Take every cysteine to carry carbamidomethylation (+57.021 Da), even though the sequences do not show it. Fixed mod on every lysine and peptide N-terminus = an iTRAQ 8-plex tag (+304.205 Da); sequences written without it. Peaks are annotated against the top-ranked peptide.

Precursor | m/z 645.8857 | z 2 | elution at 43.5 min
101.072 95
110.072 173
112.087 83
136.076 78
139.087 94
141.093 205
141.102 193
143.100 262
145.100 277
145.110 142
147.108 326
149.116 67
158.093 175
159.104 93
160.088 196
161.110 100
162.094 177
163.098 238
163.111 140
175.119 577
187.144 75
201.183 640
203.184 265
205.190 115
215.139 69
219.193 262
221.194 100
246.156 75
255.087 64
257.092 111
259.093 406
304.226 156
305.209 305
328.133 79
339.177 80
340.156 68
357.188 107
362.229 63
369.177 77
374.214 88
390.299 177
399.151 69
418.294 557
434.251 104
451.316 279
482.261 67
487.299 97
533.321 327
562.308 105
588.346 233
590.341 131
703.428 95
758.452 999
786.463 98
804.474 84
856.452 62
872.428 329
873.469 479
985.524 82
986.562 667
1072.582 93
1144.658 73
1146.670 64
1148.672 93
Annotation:
y7+: 758.452
y1+: 175.119
b1+: 418.294
y8+: 873.469
b2+: 533.321
y5+: 588.346
a1+: 390.299
y1-NH3+: 158.093
b3+: 590.341
y3-NH3+: 357.188
b5-H2O+: 786.463
y4+: 487.299
imm(Q): 101.072
b4+: 703.428
y3+: 374.214
b5+: 804.474
imm(R-NH3): 112.087
y2+: 246.156
y8-NH3+: 856.452
Proposed sequence: IDGITIQAR (99%)
Molecular formula: C49[13C]7H99N16[15N]O17
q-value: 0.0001
Protein match: Spectrin alpha chain, non-erythrocytic 1 (SPTAN1, Q13813)
Position in protein: 734-742
Taxon: Homo sapiens
Residues whose order the peaks leave open: none

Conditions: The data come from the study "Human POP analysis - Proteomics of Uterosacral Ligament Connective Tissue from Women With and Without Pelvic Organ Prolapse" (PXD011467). This sample is of Homo sapiens origin. Sample conditions: material: uterosacral ligament connective tissue. Digestion: trypsin. Data acquired on Q Exactive.